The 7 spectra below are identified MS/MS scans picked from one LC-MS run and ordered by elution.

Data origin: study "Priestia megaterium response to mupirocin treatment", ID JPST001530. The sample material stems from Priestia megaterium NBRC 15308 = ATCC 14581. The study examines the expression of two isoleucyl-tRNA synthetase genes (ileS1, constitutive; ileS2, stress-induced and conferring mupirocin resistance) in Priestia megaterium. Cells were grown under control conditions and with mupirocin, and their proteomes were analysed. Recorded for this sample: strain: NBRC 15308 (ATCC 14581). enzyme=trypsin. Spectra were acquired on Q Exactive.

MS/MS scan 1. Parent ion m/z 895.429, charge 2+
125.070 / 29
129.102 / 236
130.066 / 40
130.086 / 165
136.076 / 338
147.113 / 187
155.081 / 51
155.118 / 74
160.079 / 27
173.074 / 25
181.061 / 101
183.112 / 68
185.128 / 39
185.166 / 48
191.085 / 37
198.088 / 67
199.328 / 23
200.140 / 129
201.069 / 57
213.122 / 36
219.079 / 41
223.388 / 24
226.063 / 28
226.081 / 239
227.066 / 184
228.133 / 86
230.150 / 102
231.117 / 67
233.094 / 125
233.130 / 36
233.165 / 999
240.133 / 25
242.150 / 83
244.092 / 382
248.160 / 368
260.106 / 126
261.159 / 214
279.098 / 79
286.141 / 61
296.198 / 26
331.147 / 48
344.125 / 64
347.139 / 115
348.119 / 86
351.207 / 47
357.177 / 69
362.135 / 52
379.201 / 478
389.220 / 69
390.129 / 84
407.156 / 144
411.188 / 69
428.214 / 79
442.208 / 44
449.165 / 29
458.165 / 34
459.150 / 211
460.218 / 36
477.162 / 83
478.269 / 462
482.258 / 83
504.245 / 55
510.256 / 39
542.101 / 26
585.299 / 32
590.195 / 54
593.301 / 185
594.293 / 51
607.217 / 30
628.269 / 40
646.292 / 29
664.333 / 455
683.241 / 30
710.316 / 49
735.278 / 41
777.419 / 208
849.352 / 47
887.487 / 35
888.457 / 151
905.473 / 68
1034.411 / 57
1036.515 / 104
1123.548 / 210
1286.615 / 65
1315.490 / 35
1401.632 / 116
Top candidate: FIQDYSMQIADVMTK
Match probability: 99%
Modified residues: none; Theoretical neutral mass: 1788.8426 Da
Ion assignments: [(129.102, "y1-H2O"), (130.086, "y1-NH3"), (136.076, "immonium Y"), (147.113, "y1"), (185.128, "IA internal"), (191.085, "SM-CO internal"), (201.069, "SM-H2O internal"), (219.079, "SM internal"), (230.150, "y2-H2O"), (231.117, "VM internal"), (233.094, "MT internal"), (233.165, "a2"), (242.150, "IQ internal"), (244.092, "QD internal"), (248.160, "y2"), (260.106, "MQ internal"), (261.159, "b2"), (279.098, "DY internal"), (286.141, "ADV internal"), (347.139, "SMQ internal"), (357.177, "IQD internal"), (379.201, "y3"), (389.220, "b3"), (407.156, "QDY internal"), (428.214, "QIAD internal"), (478.269, "y4"), (504.245, "b4"), (593.301, "y5"), (664.333, "y6"), (777.419, "y7"), (888.457, "y8-NH3"), (905.473, "y8"), (1036.515, "y9"), (1123.548, "y10"), (1286.615, "y11"), (1401.632, "y12")]

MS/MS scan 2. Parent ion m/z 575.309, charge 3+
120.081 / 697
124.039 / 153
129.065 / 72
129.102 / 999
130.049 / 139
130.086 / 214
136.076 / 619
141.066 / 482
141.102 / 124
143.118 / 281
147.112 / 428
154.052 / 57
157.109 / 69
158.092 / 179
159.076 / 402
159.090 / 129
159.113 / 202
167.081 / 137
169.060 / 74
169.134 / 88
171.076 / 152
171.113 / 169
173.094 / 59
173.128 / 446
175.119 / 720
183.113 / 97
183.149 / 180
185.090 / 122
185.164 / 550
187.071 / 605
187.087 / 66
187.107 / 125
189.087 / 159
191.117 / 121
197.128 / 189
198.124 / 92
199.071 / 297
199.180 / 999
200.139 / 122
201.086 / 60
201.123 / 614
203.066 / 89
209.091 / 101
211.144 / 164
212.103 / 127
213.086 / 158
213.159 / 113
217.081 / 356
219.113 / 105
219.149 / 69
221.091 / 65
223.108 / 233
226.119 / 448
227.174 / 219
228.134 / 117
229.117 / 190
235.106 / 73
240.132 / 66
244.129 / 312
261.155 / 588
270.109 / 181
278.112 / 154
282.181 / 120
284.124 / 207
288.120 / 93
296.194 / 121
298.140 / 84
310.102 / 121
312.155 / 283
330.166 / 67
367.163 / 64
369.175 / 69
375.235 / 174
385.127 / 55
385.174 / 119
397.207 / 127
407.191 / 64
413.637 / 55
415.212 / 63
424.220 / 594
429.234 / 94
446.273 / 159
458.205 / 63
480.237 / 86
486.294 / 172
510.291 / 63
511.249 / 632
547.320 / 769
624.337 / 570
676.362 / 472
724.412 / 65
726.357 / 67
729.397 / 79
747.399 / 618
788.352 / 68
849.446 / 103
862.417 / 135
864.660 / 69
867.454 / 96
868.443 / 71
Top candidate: LLDSVSEIGSVLSYNK
Match probability: 99%
Modified residues: none; Theoretical neutral mass: 1722.9040 Da
Ion assignments: [(129.102, "y1-H2O"), (130.086, "y1-NH3"), (136.076, "immonium Y"), (147.112, "y1"), (199.180, "a2"), (227.174, "b2"), (244.129, "y2-NH3"), (261.155, "y2"), (312.155, "SEI-H2O internal"), (330.166, "SEI internal"), (397.207, "y7-NH3²⁺"), (407.191, "y3-NH3"), (424.220, "y3"), (429.234, "b4"), (510.291, "b5-H2O"), (511.249, "y4"), (624.337, "y5"), (849.446, "y8-H2O"), (867.454, "y8")]

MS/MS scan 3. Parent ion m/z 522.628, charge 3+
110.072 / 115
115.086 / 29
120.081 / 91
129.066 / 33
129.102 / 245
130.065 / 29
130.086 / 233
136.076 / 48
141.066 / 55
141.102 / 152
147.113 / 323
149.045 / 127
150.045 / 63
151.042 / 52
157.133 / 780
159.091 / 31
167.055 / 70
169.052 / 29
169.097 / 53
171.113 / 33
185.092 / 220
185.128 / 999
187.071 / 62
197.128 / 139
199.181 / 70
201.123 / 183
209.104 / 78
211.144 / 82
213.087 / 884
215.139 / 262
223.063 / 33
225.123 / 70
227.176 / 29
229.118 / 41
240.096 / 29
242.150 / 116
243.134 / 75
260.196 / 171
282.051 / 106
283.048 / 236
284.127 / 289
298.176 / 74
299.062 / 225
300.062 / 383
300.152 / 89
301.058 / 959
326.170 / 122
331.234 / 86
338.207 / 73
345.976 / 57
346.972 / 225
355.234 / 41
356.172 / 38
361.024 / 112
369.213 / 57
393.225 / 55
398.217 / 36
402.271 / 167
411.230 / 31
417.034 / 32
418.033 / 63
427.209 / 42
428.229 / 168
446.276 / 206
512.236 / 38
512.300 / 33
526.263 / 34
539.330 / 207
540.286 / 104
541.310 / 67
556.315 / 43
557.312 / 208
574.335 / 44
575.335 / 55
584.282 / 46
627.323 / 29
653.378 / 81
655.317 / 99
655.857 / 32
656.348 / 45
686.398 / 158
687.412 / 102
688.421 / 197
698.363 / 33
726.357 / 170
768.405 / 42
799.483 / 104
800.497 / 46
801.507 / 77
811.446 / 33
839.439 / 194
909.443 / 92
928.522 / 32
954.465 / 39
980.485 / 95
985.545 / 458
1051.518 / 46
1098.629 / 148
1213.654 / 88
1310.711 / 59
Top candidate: LAAPDIGELFHAALK
Match probability: 99%
Modified residues: none; Theoretical neutral mass: 1564.8613 Da
Ion assignments: [(110.072, "immonium H"), (120.081, "immonium F"), (129.102, "y1-H2O"), (130.086, "y1-NH3"), (147.113, "y1"), (157.133, "a2"), (185.128, "b2"), (260.196, "y2"), (300.152, "IGE internal"), (326.170, "PDI internal"), (331.234, "y3"), (356.172, "FHA internal"), (393.225, "HAAL internal"), (398.217, "LFH internal"), (402.271, "y4"), (427.209, "FHAA internal"), (512.236, "PDIGE internal"), (539.330, "y5"), (541.310, "y10-NH3²⁺"), (655.857, "y12²⁺"), (686.398, "y6"), (799.483, "y7"), (928.522, "y8"), (985.545, "y9"), (1098.629, "y10"), (1213.654, "y11"), (1310.711, "y12")]

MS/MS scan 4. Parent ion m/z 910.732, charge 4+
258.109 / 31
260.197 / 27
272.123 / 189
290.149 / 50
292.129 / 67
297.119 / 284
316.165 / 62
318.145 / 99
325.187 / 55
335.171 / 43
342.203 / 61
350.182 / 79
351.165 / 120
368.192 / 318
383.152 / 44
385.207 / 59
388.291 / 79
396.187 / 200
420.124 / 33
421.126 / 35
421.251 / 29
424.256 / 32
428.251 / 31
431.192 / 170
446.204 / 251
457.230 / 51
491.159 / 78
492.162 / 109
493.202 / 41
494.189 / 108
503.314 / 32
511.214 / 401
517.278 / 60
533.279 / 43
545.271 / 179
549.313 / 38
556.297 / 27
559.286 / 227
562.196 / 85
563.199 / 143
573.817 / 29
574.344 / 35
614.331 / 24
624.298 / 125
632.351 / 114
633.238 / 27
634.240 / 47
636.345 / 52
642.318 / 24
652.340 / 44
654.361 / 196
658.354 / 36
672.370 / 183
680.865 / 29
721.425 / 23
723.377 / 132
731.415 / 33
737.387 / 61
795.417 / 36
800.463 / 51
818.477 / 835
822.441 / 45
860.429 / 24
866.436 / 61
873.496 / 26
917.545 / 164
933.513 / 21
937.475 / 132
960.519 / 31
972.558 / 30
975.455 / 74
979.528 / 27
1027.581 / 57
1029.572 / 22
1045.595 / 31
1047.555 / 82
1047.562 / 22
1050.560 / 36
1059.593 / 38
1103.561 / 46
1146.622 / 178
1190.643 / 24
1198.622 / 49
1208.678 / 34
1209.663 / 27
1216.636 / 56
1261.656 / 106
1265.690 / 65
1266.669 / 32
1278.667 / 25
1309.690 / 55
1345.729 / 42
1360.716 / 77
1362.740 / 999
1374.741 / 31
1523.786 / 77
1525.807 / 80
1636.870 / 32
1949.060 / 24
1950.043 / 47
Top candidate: EQGVDLIDVSSGALVHAPINVYPGYQVPFADKIK
Match probability: 90%
Modified residues: none; Theoretical neutral mass: 3638.8984 Da
Ion assignments: [(258.109, "b2"), (260.197, "y2"), (272.123, "GVD internal"), (292.129, "YQ internal"), (297.119, "b3-H2O"), (316.165, "PFA internal"), (318.145, "YPG internal"), (325.187, "PIN internal"), (342.203, "DLI internal"), (385.207, "GVDL internal"), (388.291, "y3"), (396.187, "b4-H2O"), (424.256, "PINV internal"), (428.251, "ADKI internal"), (431.192, "PFAD internal"), (446.204, "PGYQ internal"), (457.230, "DLID internal"), (503.314, "y4"), (511.214, "b5-H2O"), (545.271, "PGYQV internal"), (559.286, "PFADK internal"), (624.298, "b6-H2O"), (672.370, "PFADKI internal"), (721.425, "y6"), (737.387, "b7-H2O"), (800.463, "y7-H2O"), (818.477, "y7"), (917.545, "y8"), (1045.595, "y9"), (1208.678, "y10"), (1216.636, "b24²⁺"), (1265.690, "y11"), (1345.729, "y12-NH3"), (1362.740, "y12"), (1525.807, "y13"), (1949.060, "y17")]

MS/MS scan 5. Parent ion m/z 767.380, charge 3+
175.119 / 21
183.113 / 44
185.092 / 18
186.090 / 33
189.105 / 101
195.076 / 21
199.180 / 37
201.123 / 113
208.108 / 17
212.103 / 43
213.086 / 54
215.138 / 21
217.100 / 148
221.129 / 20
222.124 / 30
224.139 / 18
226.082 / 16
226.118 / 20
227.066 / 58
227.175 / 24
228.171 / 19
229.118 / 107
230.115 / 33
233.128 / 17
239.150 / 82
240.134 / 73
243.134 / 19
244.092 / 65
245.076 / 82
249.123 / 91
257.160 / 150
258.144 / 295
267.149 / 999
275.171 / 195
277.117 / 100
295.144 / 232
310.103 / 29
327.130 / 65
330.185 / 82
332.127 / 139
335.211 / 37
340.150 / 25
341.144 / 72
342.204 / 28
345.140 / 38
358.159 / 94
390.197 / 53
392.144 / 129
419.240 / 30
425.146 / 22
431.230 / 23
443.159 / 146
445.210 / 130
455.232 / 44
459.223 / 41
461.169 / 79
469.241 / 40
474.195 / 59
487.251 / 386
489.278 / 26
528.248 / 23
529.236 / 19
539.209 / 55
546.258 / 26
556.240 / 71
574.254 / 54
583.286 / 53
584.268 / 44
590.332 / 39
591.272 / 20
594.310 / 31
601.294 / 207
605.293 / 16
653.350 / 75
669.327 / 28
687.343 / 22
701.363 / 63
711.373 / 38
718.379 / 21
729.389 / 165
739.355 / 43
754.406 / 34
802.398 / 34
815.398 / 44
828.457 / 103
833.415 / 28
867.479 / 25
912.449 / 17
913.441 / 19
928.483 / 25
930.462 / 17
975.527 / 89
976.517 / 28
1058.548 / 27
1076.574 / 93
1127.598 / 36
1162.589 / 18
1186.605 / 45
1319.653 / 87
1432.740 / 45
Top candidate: FFEDICLLDQTFVKNPDQK
Match probability: 99%
Modified residues: none; Theoretical neutral mass: 2299.1195 Da
Ion assignments: [(185.092, "PD-CO internal"), (189.105, "IC-CO internal"), (199.180, "LL-CO internal"), (201.123, "DI-CO internal"), (212.103, "NP internal"), (213.086, "PD internal"), (217.100, "IC internal"), (221.129, "TF-CO internal"), (227.066, "ED-H2O internal"), (227.175, "LL internal"), (228.171, "VK internal"), (229.118, "DI internal"), (230.115, "QT internal"), (244.092, "DQ internal"), (245.076, "ED internal"), (249.123, "TF internal"), (257.160, "y2-H2O"), (258.144, "y2-NH3"), (267.149, "a2"), (275.171, "y2"), (277.117, "FE internal"), (295.144, "b2"), (327.130, "NPD internal"), (330.185, "ICL internal"), (332.127, "DIC internal"), (340.150, "EDI-H2O internal"), (341.144, "PDQ internal"), (342.204, "LLD internal"), (345.140, "DQT internal"), (358.159, "EDI internal"), (390.197, "y3"), (392.144, "FED internal"), (445.210, "DICL internal"), (461.169, "EDIC internal"), (469.241, "y4-H2O"), (487.251, "y4"), (489.278, "FVKN internal"), (539.209, "b4"), (583.286, "y5-H2O"), (584.268, "y5-NH3"), (594.310, "y10-NH3²⁺"), (601.294, "y5"), (711.373, "y6-H2O"), (729.389, "y6"), (828.457, "y7"), (930.462, "y16-NH3²⁺"), (975.527, "y8"), (1076.574, "y9"), (1319.653, "y11"), (1432.740, "y12")]

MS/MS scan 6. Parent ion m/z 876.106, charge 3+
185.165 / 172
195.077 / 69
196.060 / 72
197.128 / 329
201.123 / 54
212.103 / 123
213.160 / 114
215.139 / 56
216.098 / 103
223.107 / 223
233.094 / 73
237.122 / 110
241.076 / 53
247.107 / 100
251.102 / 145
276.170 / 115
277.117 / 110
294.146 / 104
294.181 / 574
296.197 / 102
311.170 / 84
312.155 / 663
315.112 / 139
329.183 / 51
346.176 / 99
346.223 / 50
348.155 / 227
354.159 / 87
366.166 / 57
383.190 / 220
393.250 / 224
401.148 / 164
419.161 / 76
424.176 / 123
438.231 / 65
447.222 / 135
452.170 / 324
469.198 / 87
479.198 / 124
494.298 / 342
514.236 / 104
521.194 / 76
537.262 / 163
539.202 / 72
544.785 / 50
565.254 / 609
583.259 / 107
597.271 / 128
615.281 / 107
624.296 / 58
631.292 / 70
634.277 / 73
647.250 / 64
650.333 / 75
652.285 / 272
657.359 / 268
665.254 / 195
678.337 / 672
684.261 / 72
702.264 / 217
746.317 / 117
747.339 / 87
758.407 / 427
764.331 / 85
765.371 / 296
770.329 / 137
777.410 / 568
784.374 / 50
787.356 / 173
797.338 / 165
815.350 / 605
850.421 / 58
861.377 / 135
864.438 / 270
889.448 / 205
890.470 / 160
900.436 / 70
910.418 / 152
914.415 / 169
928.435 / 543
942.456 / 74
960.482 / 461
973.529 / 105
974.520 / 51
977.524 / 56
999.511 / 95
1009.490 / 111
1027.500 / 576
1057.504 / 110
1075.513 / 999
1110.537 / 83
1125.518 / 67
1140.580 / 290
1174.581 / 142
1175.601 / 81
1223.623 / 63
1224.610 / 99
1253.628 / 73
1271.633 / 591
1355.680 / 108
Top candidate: YSPNCHIIVLTNPVDAMTYTVFK
Match probability: 99%
Modified residues: none; Theoretical neutral mass: 2625.2971 Da
Ion assignments: [(185.165, "IV-CO internal"), (197.128, "y3²⁺"), (201.123, "TV internal"), (212.103, "PN internal"), (213.160, "IV internal"), (215.139, "LT internal"), (216.098, "TN internal"), (223.107, "a2"), (233.094, "b2-H2O"), (241.076, "CH internal"), (251.102, "b2"), (276.170, "y2-H2O"), (294.181, "y2"), (311.170, "NPV internal"), (312.155, "PVD internal"), (315.112, "PNC internal"), (329.183, "y5²⁺"), (348.155, "b3"), (354.159, "CHI internal"), (366.166, "TYT internal"), (383.190, "PVDA internal"), (393.250, "y3"), (419.161, "DAMT internal"), (452.170, "PNCH internal"), (494.298, "y4"), (514.236, "PVDAM internal"), (565.254, "PNCHI internal"), (615.281, "PVDAMT internal"), (657.359, "y5"), (678.337, "b12²⁺"), (684.261, "b6-H2O"), (702.264, "b6"), (758.407, "y6"), (787.356, "a7"), (797.338, "b7-H2O"), (815.350, "b7"), (889.448, "y7"), (900.436, "a8"), (910.418, "b8-H2O"), (928.435, "b8"), (960.482, "y8"), (999.511, "a9"), (1009.490, "b9-H2O"), (1027.500, "b9"), (1057.504, "y9-H2O"), (1075.513, "y9"), (1140.580, "b10"), (1174.581, "y10"), (1223.623, "b11-H2O"), (1224.610, "b11-NH3"), (1253.628, "y11-H2O"), (1271.633, "y11"), (1355.680, "b12")]

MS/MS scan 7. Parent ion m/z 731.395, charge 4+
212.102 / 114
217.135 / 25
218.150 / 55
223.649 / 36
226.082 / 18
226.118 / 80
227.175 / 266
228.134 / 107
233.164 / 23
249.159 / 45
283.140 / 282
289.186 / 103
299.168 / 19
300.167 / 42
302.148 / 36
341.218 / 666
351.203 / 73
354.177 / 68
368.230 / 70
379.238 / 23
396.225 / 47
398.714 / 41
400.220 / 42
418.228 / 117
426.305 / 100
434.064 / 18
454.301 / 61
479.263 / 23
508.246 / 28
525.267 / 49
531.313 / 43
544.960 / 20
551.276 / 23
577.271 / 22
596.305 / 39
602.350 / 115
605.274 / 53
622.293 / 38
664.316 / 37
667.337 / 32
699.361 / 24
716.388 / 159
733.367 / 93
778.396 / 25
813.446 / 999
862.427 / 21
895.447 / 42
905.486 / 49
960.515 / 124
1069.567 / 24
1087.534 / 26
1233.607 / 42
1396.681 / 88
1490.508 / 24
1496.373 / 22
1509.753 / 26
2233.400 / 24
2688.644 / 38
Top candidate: LINIPGFSCLKPQGAFYLFPNAIEAAK
Match probability: 90%
Modified residues: none; Theoretical neutral mass: 2921.5514 Da
Ion assignments: [(212.102, "PN internal"), (218.150, "y2"), (226.118, "PQ internal"), (227.175, "b2"), (228.134, "IN internal"), (283.140, "PQG internal"), (289.186, "y3"), (302.148, "PGF internal"), (341.218, "b3"), (354.177, "PQGA internal"), (396.225, "PNAI internal"), (398.714, "y8-NH3²⁺"), (400.220, "y4-H2O"), (418.228, "y4"), (426.305, "a4"), (454.301, "b4"), (525.267, "PNAIE internal"), (531.313, "y5"), (596.305, "PNAIEA internal"), (602.350, "y6"), (605.274, "PGFSCL internal"), (699.361, "y7-NH3"), (716.388, "y7"), (813.446, "y8"), (960.515, "y9")]